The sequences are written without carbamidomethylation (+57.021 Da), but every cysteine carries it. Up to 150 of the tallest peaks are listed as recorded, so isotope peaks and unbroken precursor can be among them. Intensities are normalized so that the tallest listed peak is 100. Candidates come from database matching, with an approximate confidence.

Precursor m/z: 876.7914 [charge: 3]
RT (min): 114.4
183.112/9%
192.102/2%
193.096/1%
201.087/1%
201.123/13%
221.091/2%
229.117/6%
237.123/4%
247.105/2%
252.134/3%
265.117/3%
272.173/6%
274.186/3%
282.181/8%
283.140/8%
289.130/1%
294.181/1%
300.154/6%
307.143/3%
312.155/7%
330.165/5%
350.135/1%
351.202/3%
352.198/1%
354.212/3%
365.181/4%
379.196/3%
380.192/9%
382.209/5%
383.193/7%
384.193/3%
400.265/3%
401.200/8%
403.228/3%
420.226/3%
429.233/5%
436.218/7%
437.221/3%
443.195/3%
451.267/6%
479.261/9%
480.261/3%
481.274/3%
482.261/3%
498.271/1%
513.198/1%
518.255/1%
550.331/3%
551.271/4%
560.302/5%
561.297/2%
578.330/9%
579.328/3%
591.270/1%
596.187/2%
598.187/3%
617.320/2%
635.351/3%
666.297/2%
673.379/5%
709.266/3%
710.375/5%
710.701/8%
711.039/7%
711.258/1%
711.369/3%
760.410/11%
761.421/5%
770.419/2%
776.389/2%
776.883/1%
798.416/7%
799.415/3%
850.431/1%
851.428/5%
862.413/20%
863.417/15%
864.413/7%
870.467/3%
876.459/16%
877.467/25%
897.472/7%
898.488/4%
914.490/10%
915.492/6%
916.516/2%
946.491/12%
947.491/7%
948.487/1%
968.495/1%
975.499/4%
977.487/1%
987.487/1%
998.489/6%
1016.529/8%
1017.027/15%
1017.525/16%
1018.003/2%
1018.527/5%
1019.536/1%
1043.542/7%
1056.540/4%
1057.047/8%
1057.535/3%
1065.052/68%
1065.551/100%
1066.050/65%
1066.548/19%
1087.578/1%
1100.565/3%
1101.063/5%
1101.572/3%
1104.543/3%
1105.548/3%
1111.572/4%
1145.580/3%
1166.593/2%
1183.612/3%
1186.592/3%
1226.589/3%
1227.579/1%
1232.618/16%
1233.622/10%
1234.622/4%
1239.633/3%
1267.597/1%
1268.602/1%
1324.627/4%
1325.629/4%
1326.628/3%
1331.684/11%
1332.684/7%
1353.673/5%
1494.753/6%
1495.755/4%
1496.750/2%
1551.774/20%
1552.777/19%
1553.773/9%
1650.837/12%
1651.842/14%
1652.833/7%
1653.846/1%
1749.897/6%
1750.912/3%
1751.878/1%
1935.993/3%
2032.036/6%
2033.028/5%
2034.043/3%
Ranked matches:
#1 VTVEAPPGQVVGYVSQAWSLCKPR (0.98)
Modified residues: only the fixed ones
Mass error: -0.2 ppm
Share of listed intensity explained: 64%
Peak identities:
272.17,y2
400.27,y3
560.30,y4
673.38,y5
760.41,y6
946.49,y7
1145.58,y9
1232.62,y10
1331.68,y11
1494.75,y12
1551.77,y13
776.39,y13^2
1650.84,y14
1749.90,y15
2032.04,y18
1016.53,y18^2
1065.05,y19^2
1100.57,y20^2
201.12,b2
429.23,b4
1056.54,y19-NH3^2
183.11,b2-H2O
282.18,b3-H2O
482.26,b5-H2O
252.13,internal-PPG
283.14,internal-PGQ
300.15,internal-VEA
312.16,internal-TVE-H2O
330.17,internal-TVE
380.19,internal-PPGQ
382.21,internal-PGQV
401.20,internal-TVEA
479.26,internal-PPGQV
481.27,internal-PGQVV
578.33,internal-PPGQVV
480.26,internal-PPGQV iso1
579.33,internal-PPGQVV iso1
947.49,y7 iso1
948.49,y7 iso2
1017.03,y18^2 iso1
1017.53,y18^2 iso2
1057.05,y19-NH3^2 iso1
1065.55,y19^2 iso1
1066.05,y19^2 iso2
1066.55,y19^2 iso3
1101.06,y20^2 iso1
1101.57,y20^2 iso2
1233.62,y10 iso1
1234.62,y10 iso2
1332.68,y11 iso1
1495.76,y12 iso1
1496.75,y12 iso2
1552.78,y13 iso1
1553.77,y13 iso2
1651.84,y14 iso1
1652.83,y14 iso2
1653.85,y14 iso3
1750.91,y15 iso1
2033.03,y18 iso1
2034.04,y18 iso2

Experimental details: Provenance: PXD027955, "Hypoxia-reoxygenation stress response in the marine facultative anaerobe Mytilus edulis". Taxonomy: Mytilus edulis. Recorded for this sample: material: digestive gland mitochondria; extract: phosphoprotein enrichment; treatment: normoxic control. The peptides result from digestion with trypsin. The peptides were measured on Q Exactive.